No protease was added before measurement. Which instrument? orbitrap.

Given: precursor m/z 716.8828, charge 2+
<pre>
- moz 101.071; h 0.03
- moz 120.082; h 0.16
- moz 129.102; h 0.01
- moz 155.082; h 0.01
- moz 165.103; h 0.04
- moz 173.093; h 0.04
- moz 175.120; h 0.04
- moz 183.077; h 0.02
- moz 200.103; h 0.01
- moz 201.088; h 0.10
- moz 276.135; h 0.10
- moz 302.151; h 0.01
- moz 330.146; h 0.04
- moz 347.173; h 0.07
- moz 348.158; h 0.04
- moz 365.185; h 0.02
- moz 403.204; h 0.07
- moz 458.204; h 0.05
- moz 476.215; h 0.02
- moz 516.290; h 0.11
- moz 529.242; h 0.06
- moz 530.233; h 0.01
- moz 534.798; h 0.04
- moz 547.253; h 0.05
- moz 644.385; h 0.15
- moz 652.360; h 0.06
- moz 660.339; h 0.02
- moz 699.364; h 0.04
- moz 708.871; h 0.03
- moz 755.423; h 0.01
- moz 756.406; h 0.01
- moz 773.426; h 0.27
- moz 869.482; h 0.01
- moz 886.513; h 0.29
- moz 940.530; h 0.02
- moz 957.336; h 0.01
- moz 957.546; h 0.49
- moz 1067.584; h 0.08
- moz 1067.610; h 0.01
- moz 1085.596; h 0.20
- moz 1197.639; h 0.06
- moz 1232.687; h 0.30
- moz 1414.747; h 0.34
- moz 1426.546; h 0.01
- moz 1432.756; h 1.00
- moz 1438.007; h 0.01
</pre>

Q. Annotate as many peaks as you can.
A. 101.071: imm. Q, 120.082: imm. F, 173.093: a2, 175.120: y1, 183.077: b2-H2O, 200.103: QA internal, 201.088: b2, 276.135: FQ internal, 330.146: b3-H2O, 347.173: AFQ internal, 348.158: b3, 403.204: y3, 458.204: b4-H2O, 476.215: b4, 516.290: y4, 529.242: b5-H2O, 530.233: b5-NH3, 534.798: y9-NH3++, 547.253: b5, 644.385: y5, 652.360: y11++, 660.339: b6, 755.423: y6-H2O, 756.406: y6-NH3, 773.426: y6, 869.482: y7-NH3, 886.513: y7, 940.530: y8-NH3, 957.546: y8, 1067.584: y9-H2O, 1085.596: y9, 1232.687: y10, 1432.756: precursor

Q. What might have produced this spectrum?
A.
#1 EAFQALEKLNNR - confident

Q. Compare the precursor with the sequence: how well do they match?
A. Taking 716.8808 as the calculated m/z, the error equals +2.8 ppm.

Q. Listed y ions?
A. y1, y3, y4, y5, y6, y7, y8, y9, y10 and y11.

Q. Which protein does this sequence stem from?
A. Twinfilin-1 (TWF1, Q12792), residues 185 to 196.